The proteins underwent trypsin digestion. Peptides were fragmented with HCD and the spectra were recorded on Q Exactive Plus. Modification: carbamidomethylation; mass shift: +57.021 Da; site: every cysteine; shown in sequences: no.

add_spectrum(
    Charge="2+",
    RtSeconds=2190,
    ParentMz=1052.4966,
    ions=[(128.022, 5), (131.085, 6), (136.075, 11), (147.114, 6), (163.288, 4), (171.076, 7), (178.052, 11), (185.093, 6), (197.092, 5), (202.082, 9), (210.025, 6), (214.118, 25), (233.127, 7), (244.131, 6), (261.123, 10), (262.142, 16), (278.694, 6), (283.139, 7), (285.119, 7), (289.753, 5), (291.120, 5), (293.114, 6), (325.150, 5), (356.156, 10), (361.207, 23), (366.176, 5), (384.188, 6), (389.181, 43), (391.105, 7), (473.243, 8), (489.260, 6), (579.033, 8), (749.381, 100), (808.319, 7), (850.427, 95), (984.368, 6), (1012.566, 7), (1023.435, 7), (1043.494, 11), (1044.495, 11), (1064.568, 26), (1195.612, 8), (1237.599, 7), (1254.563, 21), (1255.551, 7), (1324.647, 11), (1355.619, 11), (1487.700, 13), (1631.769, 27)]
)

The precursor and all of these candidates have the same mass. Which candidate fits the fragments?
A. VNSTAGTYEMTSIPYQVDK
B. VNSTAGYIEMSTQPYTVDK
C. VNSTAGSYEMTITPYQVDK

Answer: C, VNSTAGSYEMTITPYQVDK.

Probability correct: 0.99
Peak identities:
y1: 147.114
y2: 262.142
y3: 361.207
y4: 489.260
y6: 749.381
y7: 850.427
y9: 1064.568
y10: 1195.612
y11: 1324.647
y12: 1487.700
y14: 1631.769
b2: 214.118
b5: 473.243
b12: 1254.563
b13: 1355.619
y2-H2O: 244.131
b2-NH3: 197.092
b3-H2O: 283.139
b4-H2O: 384.188
precursor-H2O^2: 1043.494
NS internal: 202.082
PY-CO internal: 233.127
PY internal: 261.123
YE internal: 293.114
PYQ internal: 389.181
immonium Y: 136.075